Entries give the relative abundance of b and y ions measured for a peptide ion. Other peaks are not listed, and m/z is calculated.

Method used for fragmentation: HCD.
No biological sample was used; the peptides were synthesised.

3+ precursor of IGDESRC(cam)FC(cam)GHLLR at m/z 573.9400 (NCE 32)
171.113: 3 (b_2),
175.119: 5 (y_1),
269.677: 1 (y_4^2),
286.140: 1 (b_3),
288.203: 2 (y_2),
401.287: 3 (y_3),
538.346: 2 (y_4),
595.367: 4 (y_5),
609.803: 1 (y_9^2),
653.319: 11 (y_10^2),
660.266: 2 (b_11^2),
716.808: 1 (b_12^2),
717.840: 17 (y_11^2),
755.398: 3 (y_6),
775.354: 18 (y_12^2),
803.864: 100 (y_13^2),
1062.497: 1 (y_8)

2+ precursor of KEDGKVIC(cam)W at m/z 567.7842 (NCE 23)
205.097: 27 (y_1),
258.145: 8 (b_2),
365.128: 92 (y_2),
373.172: 18 (b_3),
465.739: 100 (b_8^2),
478.212: 13 (y_3),
558.288: 18 (b_5),
657.357: 22 (b_6),
762.397: 22 (y_6),
770.441: 76 (b_7),
877.424: 51 (y_7),
930.471: 32 (b_8),
1006.466: 98 (y_8)

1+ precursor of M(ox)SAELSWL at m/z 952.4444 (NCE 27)
235.075: 35 (b_2),
306.112: 20 (b_3),
318.181: 12 (y_2),
405.213: 8 (y_3),
435.154: 100 (b_4),
518.297: 9 (y_4),
548.238: 74 (b_5),
635.271: 59 (b_6),
647.340: 5 (y_5),
821.350: 28 (b_7)

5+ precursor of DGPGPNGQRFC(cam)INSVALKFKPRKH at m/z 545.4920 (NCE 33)
156.077: 93 (y_1),
173.056: 24 (b_2),
269.166: 5 (y_4^2),
270.108: 10 (b_3),
284.172: 3 (y_2),
327.130: 15 (b_4),
333.214: 4 (y_5^2),
351.894: 5 (y_8^3),
375.573: 15 (y_9^3),
406.748: 14 (y_6^2),
408.596: 6 (y_10^3),
437.607: 5 (y_11^3),
470.796: 37 (y_7^2),
475.621: 2 (y_12^3),
513.741: 2 (b_10^2),
527.338: 27 (y_8^2),
537.326: 48 (y_4),
562.856: 100 (y_9^2),
593.757: 4 (b_11^2),
612.390: 18 (y_10^2),
650.299: 3 (b_12^2),
665.421: 13 (y_5),
667.716: 2 (y_16^3),
707.320: 1 (b_13^2),
710.402: 3 (y_17^3),
712.928: 19 (y_12^2),
729.409: 20 (y_18^3),
767.423: 32 (y_19^3),
799.774: 6 (y_20^3),
812.489: 26 (y_6),
818.781: 7 (y_21^3),
849.485: 2 (y_14^2),
923.019: 1 (y_15^2),
940.584: 7 (y_7),
1053.668: 1 (y_8)

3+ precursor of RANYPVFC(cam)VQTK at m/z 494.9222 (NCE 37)
147.113: 5 (y_1),
248.160: 7 (y_2),
301.656: 2 (b_5^2),
342.188: 26 (b_3),
376.219: 6 (y_3),
475.287: 11 (y_4),
505.252: 100 (b_4),
602.305: 2 (b_5),
635.318: 13 (y_5),
701.373: 13 (b_6),
782.387: 18 (y_6),
848.441: 2 (b_7),
881.455: 2 (y_7)

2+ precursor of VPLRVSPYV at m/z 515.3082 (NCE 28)
118.086: 44 (y_1),
197.128: 12 (b_2),
281.150: 10 (y_2),
326.711: 25 (b_6^2),
375.237: 57 (b_7^2),
378.202: 35 (y_3),
456.769: 19 (b_8^2),
465.234: 6 (y_4),
465.774: 100 (y_8^2),
565.382: 8 (b_5),
652.414: 80 (b_6),
720.404: 7 (y_6),
749.467: 2 (b_7),
833.488: 41 (y_7),
912.530: 88 (b_8),
930.541: 75 (y_8)

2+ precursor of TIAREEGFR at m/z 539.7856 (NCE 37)
175.119: 100 (y_1),
215.139: 57 (b_2),
286.176: 6 (b_3),
322.187: 4 (y_2),
379.209: 71 (y_3),
397.201: 8 (y_6^2),
432.720: 24 (y_7^2),
442.277: 18 (b_4),
489.262: 14 (y_8^2),
508.251: 45 (y_4),
571.320: 12 (b_5),
637.294: 51 (y_5),
700.362: 35 (b_6),
757.384: 41 (b_7),
864.432: 6 (y_7),
904.452: 25 (b_8)